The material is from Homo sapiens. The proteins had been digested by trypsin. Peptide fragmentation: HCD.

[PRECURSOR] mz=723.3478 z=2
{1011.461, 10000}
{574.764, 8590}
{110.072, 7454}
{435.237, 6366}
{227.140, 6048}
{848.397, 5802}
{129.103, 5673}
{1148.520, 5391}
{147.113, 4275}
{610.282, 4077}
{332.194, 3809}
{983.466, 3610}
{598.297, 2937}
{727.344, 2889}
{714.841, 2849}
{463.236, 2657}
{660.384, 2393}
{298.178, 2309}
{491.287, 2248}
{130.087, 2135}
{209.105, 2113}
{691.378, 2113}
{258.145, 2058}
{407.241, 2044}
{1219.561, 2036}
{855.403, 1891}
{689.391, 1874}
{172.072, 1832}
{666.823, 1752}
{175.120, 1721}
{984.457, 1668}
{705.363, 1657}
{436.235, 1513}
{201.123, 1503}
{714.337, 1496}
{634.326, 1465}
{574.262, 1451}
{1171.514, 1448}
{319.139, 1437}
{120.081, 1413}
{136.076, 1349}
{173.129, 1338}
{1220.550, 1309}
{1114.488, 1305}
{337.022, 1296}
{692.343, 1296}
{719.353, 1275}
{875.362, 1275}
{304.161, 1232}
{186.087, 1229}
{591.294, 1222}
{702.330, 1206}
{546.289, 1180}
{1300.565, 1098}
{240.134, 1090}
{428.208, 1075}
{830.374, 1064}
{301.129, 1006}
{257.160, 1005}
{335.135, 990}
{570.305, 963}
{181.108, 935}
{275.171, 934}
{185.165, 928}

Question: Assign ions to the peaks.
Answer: Imm-H at 110.072, y(1)-H2O at 129.103, y(1)-NH3 at 130.087, Imm-Y at 136.076, y(1) at 147.113, AH-CO internal at 181.108, GQ internal at 186.087, AH internal at 209.105, b(2) at 227.140, y(2)-H2O at 257.160, y(2)-NH3 at 258.145, y(2) at 275.171, b(3) at 298.178, HY internal at 301.129, y(3) at 332.194, a(4) at 407.241, b(7)++ at 428.208, b(4) at 435.237, y(4) at 463.236, a(5) at 570.305, y(5)-NH3 at 574.262, y(9)++ at 574.764, y(5) at 591.294, b(5) at 598.297, y(10)++ at 610.282, y(11)++ at 666.823, y(6)-NH3 at 702.330, precursor-H2O++ at 714.337, precursor-NH3++ at 714.841, y(6) at 719.353, b(6) at 727.344, y(7) at 848.397, b(7) at 855.403, b(8) at 983.466, y(8) at 1011.461, y(9) at 1148.520, b(10) at 1171.514, y(10) at 1219.561

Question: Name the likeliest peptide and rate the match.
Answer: (ac)-AIAHYEQQMGQK, 0.99